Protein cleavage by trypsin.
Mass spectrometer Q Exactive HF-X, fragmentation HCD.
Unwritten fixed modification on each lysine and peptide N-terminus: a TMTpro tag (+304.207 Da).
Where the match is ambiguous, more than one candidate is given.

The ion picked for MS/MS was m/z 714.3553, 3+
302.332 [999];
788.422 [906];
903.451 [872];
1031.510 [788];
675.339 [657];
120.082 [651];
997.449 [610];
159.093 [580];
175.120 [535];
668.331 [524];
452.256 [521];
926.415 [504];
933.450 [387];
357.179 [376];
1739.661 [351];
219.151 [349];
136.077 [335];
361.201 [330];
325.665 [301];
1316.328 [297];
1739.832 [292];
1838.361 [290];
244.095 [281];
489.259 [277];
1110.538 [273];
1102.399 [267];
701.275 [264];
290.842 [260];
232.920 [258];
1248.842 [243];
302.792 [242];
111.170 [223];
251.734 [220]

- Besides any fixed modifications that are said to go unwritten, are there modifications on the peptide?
  Modified: yes (oxidation on M1 and deamidation on Q4).

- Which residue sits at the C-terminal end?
  It is arginine (R).

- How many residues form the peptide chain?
  Peptide length = 14 residues.

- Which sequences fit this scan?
  M(+15.99)TDQ(+0.98)EAIQDLWQWR
Match confidence: 0.95
Other candidates: none found

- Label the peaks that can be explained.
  {"159.093": "Imm-W", "175.120": "y1+", "244.095": "int(QD)", "357.179": "int(IQD)", "361.201": "y2+", "452.256": "b1+", "489.259": "y3+", "668.331": "b3+", "675.339": "y4+", "788.422": "y5+", "903.451": "y6+", "926.415": "b5+", "933.450": "b6-CH4SO+", "997.449": "b6+", "1031.510": "y7+", "1110.538": "b7+"}

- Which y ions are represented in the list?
  y1, y2, y3, y4, y5, y6 and y7.

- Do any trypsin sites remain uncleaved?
  No.